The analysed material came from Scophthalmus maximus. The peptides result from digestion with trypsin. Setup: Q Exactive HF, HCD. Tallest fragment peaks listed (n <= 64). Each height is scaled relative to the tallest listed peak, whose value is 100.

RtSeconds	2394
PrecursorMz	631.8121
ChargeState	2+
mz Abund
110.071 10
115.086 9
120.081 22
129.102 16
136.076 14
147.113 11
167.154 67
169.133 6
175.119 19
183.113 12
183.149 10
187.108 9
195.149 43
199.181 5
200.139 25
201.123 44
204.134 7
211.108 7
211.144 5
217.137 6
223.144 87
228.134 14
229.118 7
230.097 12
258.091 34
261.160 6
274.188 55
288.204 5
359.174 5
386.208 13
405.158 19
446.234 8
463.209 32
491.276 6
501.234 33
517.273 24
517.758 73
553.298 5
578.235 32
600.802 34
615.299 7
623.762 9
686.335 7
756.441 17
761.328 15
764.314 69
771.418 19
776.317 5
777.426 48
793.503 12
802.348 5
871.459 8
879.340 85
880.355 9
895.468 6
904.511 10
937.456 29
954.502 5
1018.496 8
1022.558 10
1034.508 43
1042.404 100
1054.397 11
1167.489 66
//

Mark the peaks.
- 175.119: y(1)
- 274.188: y(2)
- 446.234: y(4)
- 517.273: y(5)
- 777.426: y(7)
- 937.456: y(8)
- 1034.508: y(9)
- 517.758: y(9)²⁺
- 229.118: b(2)
- 211.108: b(2)-H2O
- 201.123: a(2)
- 405.158: internal-PC[+57.0215]F
- 120.081: imm. F

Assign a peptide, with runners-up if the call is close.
{"EVPC[+57.0215]FIAGDVR": "very strong, 99%"}

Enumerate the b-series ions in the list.
b2.

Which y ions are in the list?
y1, y2, y4, y5, y7, y8 and y9.

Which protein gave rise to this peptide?
C1q domain-containing protein (F2P81_015971, A0A6A4S875), residues 405 to 415; it is shared, with other genes numbering 3.